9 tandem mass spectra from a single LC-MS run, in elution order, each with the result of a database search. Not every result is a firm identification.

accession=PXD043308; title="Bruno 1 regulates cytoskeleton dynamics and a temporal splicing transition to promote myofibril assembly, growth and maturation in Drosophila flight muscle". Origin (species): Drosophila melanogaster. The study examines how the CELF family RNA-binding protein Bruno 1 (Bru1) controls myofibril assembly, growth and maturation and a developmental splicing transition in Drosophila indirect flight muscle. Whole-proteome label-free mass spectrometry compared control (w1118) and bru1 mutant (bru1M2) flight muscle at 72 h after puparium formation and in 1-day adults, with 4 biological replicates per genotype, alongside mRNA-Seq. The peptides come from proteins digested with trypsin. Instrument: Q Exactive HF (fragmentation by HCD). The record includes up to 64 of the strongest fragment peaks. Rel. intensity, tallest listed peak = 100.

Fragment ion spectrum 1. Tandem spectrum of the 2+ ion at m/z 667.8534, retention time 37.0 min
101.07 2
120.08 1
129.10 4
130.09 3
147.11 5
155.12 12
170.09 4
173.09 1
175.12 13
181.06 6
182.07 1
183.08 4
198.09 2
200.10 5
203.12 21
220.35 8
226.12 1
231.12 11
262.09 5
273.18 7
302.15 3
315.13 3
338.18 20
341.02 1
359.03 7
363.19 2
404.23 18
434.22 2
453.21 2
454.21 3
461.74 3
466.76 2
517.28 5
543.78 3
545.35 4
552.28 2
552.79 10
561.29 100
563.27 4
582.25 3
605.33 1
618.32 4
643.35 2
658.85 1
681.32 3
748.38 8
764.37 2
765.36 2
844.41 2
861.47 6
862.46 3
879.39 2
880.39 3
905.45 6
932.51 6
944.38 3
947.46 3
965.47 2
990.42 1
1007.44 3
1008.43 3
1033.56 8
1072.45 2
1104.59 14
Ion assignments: y1 147.11 | y3 363.19 | y4 434.22 | y5 563.27 | y6 748.38 | y7 861.47 | y8 932.51 | y8²⁺ 466.76 | y9 1033.56 | y9²⁺ 517.28 | y10 1104.59 | y10²⁺ 552.79 | y11²⁺ 618.32 | b2 231.12 | b3 302.15 | y1-H2O 129.10 | y1-NH3 130.09 | a2 203.12 | parent-H2O²⁺ 658.85
Assignment: VMATALK(+57.02)EASEK - 75%

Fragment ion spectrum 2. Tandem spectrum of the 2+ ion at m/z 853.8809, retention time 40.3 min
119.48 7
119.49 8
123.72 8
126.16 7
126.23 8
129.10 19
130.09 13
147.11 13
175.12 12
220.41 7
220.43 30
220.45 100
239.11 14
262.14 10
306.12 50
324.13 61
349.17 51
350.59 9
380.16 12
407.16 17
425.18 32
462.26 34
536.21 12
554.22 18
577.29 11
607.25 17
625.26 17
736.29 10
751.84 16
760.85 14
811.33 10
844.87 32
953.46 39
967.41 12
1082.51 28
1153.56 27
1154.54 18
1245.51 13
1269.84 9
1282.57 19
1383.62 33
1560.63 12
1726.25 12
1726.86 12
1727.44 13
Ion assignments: y1 147.11 | y2 262.14 | y3 349.17 | y4 462.26 | y5 577.29 | y9 953.46 | y10 1082.51 | y11 1153.56 | y12 1282.57 | y13 1383.62 | y14²⁺ 760.85 | b3 324.13 | b4 425.18 | b5 554.22 | b6 625.26 | b8 811.33 | b10 967.41 | b12 1245.51 | b15 1560.63 | y1-H2O 129.10 | y1-NH3 130.09 | y14-H2O²⁺ 751.84 | b3-H2O 306.12 | b4-H2O 407.16 | b5-H2O 536.21 | b6-H2O 607.25 | b7-H2O 736.29 | parent-H2O²⁺ 844.87 | int HT 239.11
Assignment: GEHTEAEGGVYDISN(+0.98)K - 99%

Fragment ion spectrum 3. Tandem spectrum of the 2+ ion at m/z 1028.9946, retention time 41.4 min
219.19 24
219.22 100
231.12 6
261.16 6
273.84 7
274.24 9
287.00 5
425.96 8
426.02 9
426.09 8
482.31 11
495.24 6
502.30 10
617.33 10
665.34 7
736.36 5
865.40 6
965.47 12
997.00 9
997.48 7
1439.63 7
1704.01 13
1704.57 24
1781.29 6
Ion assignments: y2 261.16 | y4 502.30 | y5 617.33 | b4 495.24 | b6 665.34 | b7 736.36 | b8 865.40 | b13 1439.63
Assignment: KHNDAVAEM(+15.99)AEQVDQLNK as its M+1 isotope - 90%

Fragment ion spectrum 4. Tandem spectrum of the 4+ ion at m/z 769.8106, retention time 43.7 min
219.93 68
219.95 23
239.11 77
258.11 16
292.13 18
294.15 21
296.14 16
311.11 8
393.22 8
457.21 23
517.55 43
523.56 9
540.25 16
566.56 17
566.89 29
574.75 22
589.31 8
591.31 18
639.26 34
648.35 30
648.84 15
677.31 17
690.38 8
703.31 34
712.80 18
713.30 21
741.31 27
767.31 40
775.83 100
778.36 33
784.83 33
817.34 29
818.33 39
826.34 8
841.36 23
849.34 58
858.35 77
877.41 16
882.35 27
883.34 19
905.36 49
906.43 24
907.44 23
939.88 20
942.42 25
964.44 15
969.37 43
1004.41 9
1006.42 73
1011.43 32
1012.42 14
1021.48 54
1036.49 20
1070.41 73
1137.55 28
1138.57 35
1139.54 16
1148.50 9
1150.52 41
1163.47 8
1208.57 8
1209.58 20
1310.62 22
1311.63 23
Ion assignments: y5 767.31 | y6 882.35 | y7 969.37 | y8 1070.41 | b2 239.11 | b3 296.14 | b9 1011.43 | b10 1148.50 | b10²⁺ 574.75 | b11²⁺ 639.26 | b12²⁺ 712.80 | b13²⁺ 741.31 | b14²⁺ 784.83 | b14³⁺ 523.56 | b15²⁺ 858.35 | b16²⁺ 939.88 | b14-H2O²⁺ 775.83 | b15-H2O²⁺ 849.34 | int FGS 292.13 | b12²⁺ 13C 713.30
Assignment: THGHGQTYEHEFGSM(+15.99)YQTSDYMYM(+31.99)K - 50%; or THGHGQTYEHEFGSM(+15.99)YQTSDYM(+31.99)YMK - 35%
These differ only in where the modification sits.

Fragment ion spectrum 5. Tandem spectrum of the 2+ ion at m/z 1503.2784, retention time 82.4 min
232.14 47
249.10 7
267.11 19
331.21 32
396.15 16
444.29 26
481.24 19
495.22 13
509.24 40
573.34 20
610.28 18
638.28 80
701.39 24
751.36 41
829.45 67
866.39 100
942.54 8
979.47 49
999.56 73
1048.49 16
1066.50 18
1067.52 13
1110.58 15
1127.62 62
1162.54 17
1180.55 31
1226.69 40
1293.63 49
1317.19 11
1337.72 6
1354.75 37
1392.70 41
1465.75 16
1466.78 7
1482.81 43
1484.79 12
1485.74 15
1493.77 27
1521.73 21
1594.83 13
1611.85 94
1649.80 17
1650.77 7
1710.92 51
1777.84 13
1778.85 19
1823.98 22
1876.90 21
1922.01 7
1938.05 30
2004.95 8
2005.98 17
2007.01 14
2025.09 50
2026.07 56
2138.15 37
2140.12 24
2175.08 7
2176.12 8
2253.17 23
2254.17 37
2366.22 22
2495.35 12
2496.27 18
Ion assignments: y2 232.14 | y3 331.21 | y4 444.29 | y5 573.34 | y6 701.39 | y7 829.45 | y8 942.54 | y9 999.56 | y10 1127.62 | y11 1226.69 | y12 1354.75 | y13 1482.81 | y14 1611.85 | y15 1710.92 | y16 1823.98 | y17 1938.05 | y18 2025.09 | y19 2138.15 | y20 2253.17 | b4 509.24 | b5 638.28 | b6 751.36 | b7 866.39 | b8 979.47 | b9 1066.50 | b10 1180.55 | b11 1293.63 | b12 1392.70 | b13 1521.73 | b14 1649.80 | b15 1777.84 | b19 2175.08 | y10-NH3 1110.58 | y12-NH3 1337.72 | y14-NH3 1594.83 | b9-H2O 1048.49 | b10-H2O 1162.54 | a4 481.24 | a5 610.28 | parent-NH3²⁺ 1493.77 | int EH-H2O 249.10 | int EH 267.11 | int EEH 396.15 | int HELD 495.22 | b15 13C 1778.85 | y20 13C 2254.17
Assignment: IEEHELDLSNLVEQQVQGIQQEIVGR as its M+2 isotope - 99%

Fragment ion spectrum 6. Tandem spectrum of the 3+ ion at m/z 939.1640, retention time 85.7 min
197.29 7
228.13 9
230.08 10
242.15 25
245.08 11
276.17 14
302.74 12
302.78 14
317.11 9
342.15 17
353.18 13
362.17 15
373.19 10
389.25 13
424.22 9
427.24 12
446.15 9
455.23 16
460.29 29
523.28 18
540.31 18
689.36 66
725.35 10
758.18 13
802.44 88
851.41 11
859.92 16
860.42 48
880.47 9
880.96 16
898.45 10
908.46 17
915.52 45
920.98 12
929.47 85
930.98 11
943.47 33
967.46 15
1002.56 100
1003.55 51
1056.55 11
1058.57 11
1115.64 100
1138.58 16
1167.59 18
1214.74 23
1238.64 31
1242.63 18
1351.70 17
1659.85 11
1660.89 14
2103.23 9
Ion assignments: y2 276.17 | y3 389.25 | y4 460.29 | y6 689.36 | y7 802.44 | y8 915.52 | y9 1002.56 | y10 1115.64 | y15 1659.85 | b2 242.15 | b5 540.31 | b10 943.47 | b11 1056.55 | b13 1242.63 | b3-NH3 353.18 | b4-NH3 424.22 | b5-NH3 523.28 | b7-NH3 725.35 | b12-NH3 1138.58 | int LN 228.13 | int ND 230.08 | int DE 245.08 | int SND 317.11 | int AVMA 373.19 | int SNDE 446.15
Assignment: QLQAVMASGGLVSNDEVLSLLNDAITR as its M+1 isotope - 98%

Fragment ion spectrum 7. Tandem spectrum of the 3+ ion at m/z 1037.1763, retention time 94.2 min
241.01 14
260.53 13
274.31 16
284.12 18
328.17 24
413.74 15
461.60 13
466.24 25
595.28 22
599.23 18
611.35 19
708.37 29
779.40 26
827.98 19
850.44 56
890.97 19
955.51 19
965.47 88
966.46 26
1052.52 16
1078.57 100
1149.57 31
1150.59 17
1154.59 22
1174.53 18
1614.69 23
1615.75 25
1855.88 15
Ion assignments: y4 466.24 | y5 595.28 | y6 708.37 | y7 779.40 | y8 850.44 | y9 965.47 | y10 1078.57 | y11 1149.57 | b3 328.17 | b6 611.35 | b9 955.51 | b11 1154.59
Assignment: MPVIGIGTWQASDEEIETAIDAALEAGYR as its M+3 isotope - 90%

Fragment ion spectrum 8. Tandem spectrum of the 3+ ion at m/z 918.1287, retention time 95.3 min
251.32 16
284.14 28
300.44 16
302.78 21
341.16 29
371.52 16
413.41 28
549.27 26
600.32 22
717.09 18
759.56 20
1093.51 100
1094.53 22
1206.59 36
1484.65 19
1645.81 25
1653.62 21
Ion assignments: y4 549.27 | y9 1093.51 | y10 1206.59 | y14 1645.81 | int PW 284.14 | int PWG 341.16
Assignment: NYLDWLTSLPWGVISTENLC(+57.02)LEK as its M+1 isotope - 55%

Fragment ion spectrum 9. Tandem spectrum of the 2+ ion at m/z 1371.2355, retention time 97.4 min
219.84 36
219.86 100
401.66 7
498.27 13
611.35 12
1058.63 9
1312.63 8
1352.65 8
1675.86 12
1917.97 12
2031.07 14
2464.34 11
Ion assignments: y9 1058.63 | y14 1675.86 | y16 1917.97 | y17 2031.07 | b5 498.27 | int PGPFVI 611.35
Assignment: VPGPFVILNQLDEEMPLNLLGIYR as its M+1 isotope - 55%